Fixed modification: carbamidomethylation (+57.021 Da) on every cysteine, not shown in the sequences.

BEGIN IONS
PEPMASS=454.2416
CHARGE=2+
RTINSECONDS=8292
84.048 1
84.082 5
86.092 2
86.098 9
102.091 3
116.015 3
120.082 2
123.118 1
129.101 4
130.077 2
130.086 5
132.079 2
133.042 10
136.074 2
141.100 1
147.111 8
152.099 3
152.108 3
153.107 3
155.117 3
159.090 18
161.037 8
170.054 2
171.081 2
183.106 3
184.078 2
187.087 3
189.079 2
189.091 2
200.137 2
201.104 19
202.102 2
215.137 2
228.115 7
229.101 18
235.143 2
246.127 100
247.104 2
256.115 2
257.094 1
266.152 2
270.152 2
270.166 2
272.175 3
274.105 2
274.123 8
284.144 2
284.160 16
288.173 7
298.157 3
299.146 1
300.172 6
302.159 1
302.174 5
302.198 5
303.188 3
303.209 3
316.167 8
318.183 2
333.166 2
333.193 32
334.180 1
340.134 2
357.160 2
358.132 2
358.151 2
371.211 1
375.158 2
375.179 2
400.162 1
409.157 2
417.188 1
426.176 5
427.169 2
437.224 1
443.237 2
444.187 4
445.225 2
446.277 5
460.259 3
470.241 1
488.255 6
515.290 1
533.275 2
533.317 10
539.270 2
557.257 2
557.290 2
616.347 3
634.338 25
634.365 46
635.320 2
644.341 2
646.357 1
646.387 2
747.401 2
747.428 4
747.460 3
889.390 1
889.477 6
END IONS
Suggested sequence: CITSLWK - secure
Modified residues: only the fixed ones
Chemical formula: C41H66N10O11S
Theoretical neutral mass: 906.4633 Da
Matched intensity: 60%
Bonds covered: 6 of 6
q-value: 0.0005
Stretches of unproven order: none
Explained peaks: 84.082: imm(K-17), 86.098: imm(L/I), 129.101: y1-18, 130.086: y1-17, 133.042: a1, 147.111: y1, 159.090: imm(W), 189.091: internal-TS, 215.137: internal-IT, 246.127: a2, 256.115: b2-18, 272.175: internal-LW-28, 274.123: b2, 284.160: internal-ITS-18, 300.172: internal-LW, 302.174: internal-ITS, 316.167: y2-17, 333.193: y2, 357.160: b3-18, 375.179: b3, 444.187: b4-18, 445.225: prec-18(2+), 446.277: y3, 488.255: internal-TSLW, 515.290: y4-18, 533.317: y4, 557.290: b5-18, 616.347: y5-18, 634.365: y5, 747.428: y6

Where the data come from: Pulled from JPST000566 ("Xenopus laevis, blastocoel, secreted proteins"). Taxon: Xenopus laevis. The protein sample was treated with trypsin for digestion.